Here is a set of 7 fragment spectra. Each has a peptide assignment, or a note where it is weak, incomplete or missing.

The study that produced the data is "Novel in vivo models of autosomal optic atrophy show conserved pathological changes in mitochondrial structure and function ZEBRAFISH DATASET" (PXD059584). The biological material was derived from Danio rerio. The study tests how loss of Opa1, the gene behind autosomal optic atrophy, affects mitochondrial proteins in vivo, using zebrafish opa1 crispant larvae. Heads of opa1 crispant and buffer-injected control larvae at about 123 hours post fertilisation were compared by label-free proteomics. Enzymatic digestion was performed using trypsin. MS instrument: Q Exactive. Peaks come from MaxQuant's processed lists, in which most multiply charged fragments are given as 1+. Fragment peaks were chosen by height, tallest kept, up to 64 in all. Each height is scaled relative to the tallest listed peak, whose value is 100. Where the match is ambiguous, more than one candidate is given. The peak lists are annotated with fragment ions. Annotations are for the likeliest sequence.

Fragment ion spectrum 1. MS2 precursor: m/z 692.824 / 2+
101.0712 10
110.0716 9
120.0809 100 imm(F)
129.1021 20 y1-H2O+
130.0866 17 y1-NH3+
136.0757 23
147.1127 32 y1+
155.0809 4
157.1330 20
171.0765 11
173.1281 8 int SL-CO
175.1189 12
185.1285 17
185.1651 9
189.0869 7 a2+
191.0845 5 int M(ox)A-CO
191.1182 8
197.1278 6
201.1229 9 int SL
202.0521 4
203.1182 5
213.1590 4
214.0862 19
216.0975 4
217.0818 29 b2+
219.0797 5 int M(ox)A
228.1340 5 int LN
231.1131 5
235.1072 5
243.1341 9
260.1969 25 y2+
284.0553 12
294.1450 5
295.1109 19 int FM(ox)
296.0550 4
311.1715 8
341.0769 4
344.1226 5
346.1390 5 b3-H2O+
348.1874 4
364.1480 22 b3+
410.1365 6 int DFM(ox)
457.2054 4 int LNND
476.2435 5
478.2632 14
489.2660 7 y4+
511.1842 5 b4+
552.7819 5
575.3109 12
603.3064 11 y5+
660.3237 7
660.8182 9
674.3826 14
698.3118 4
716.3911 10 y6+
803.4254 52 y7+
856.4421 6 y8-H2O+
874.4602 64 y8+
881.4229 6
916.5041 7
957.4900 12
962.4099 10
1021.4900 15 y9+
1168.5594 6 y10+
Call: TDFM(ox)ASLNNDIK
Probability correct: 0.99
Competing matches: none
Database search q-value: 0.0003 | Residues the ladder does not order: T1-D2, N9-D10

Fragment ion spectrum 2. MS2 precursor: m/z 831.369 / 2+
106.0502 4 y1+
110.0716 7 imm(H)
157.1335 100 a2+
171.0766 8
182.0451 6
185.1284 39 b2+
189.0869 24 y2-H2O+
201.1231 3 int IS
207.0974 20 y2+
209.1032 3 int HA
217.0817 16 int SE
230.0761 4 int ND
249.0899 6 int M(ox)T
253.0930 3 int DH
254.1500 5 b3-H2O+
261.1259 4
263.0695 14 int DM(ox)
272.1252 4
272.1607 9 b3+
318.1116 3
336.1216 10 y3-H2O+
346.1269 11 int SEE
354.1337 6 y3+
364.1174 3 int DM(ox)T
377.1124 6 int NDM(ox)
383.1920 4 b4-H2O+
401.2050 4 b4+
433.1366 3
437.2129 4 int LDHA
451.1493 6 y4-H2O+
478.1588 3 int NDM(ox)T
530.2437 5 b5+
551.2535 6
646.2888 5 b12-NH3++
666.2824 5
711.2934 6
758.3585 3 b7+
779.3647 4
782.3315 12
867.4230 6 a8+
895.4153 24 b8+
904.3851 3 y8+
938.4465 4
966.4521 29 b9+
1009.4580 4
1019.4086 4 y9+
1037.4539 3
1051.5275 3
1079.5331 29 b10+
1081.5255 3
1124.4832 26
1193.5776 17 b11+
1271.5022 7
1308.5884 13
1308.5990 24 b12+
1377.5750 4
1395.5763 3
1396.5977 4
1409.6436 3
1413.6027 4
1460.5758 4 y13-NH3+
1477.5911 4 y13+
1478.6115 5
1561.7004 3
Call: AISEELDHALNDM(ox)TS
Probability correct: 0.99
Competing matches: none
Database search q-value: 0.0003 | Residues the ladder does not order: A1-I2

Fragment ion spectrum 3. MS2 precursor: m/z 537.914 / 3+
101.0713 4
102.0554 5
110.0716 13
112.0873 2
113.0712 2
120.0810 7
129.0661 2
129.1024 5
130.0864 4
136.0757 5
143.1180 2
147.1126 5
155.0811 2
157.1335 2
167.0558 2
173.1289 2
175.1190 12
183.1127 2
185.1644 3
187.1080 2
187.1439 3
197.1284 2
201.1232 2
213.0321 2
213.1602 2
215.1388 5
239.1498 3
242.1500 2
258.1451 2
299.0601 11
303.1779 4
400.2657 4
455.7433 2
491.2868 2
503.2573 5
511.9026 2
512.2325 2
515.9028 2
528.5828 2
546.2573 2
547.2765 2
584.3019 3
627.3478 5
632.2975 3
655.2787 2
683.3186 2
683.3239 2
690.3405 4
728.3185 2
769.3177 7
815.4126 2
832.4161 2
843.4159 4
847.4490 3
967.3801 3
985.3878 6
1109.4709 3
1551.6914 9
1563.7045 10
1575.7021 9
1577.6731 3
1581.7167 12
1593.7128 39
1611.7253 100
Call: unidentified

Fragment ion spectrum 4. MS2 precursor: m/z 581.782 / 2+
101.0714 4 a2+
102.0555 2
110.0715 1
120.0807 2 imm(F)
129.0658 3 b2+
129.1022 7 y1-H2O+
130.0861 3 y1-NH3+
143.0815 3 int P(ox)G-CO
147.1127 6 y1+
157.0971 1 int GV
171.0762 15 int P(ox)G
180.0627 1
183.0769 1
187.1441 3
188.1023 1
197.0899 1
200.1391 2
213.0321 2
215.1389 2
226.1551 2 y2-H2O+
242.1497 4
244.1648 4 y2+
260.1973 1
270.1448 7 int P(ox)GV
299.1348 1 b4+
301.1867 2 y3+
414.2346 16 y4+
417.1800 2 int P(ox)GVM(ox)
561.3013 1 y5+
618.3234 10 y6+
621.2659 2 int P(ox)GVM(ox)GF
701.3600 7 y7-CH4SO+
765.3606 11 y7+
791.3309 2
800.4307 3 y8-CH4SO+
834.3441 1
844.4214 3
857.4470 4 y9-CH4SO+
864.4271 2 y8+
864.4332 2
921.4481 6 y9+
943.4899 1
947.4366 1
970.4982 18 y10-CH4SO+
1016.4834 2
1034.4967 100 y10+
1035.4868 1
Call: GAP(ox)GVM(ox)GFP(ox)GPK
Probability correct: 0.90
Competing matches: none
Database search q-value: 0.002 | Residues the ladder does not order: G1-A2

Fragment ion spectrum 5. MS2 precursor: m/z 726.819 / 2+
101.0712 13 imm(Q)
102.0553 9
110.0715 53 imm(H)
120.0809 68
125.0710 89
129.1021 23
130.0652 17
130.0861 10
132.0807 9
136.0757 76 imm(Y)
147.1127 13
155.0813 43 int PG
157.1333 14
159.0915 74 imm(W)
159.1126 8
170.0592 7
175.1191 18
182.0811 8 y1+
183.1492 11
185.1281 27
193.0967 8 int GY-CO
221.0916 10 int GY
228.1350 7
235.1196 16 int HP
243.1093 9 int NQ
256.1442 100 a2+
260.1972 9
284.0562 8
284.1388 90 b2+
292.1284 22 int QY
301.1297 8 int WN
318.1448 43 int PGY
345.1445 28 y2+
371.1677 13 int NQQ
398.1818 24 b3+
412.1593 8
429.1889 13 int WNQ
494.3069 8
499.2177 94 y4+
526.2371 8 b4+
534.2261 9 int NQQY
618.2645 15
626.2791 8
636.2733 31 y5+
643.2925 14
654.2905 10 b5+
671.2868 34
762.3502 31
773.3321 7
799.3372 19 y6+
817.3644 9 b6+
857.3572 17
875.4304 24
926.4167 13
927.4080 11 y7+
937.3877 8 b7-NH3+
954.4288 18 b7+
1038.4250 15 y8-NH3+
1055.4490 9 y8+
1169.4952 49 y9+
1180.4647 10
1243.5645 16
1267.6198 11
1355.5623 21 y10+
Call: PWNQQYHPGYY
Probability correct: 0.99
Competing matches: none
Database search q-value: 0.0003 | Residues the ladder does not order: P8-G9

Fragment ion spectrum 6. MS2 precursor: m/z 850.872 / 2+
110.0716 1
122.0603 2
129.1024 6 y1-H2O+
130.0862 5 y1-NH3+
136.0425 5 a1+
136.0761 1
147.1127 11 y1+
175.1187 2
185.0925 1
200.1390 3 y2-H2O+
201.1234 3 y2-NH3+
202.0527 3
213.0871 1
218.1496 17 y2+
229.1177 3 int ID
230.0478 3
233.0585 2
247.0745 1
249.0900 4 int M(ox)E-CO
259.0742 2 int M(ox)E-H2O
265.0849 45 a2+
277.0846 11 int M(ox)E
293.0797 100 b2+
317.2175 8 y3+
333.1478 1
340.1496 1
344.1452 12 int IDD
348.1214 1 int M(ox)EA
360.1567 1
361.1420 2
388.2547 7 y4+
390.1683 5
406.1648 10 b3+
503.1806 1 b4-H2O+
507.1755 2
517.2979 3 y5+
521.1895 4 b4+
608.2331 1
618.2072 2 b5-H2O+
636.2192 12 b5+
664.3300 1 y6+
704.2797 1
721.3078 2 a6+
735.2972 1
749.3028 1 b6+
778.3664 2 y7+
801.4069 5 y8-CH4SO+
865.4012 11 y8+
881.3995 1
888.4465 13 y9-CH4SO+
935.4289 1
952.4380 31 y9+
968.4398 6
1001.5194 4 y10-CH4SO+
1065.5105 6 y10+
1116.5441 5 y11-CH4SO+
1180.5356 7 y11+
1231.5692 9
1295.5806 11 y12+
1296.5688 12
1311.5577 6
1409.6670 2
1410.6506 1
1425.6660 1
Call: M(diox)EIDDLSSNM(ox)EAVAK
Probability correct: 0.90
Competing matches: none
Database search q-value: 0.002 | Residues the ladder does not order: M1-E2

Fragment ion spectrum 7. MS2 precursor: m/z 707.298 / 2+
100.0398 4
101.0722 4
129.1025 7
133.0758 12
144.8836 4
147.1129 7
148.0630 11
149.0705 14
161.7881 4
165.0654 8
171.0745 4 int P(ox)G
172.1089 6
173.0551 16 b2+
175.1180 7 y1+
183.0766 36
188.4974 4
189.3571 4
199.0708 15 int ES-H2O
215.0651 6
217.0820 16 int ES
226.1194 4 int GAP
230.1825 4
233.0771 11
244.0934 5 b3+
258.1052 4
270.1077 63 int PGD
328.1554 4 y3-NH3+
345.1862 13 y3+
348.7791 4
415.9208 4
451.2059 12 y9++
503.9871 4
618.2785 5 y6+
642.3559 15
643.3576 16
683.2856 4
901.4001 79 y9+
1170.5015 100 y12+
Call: DGAPGDPGESGEP(ox)GR
Probability correct: 0.40
Competing matches: none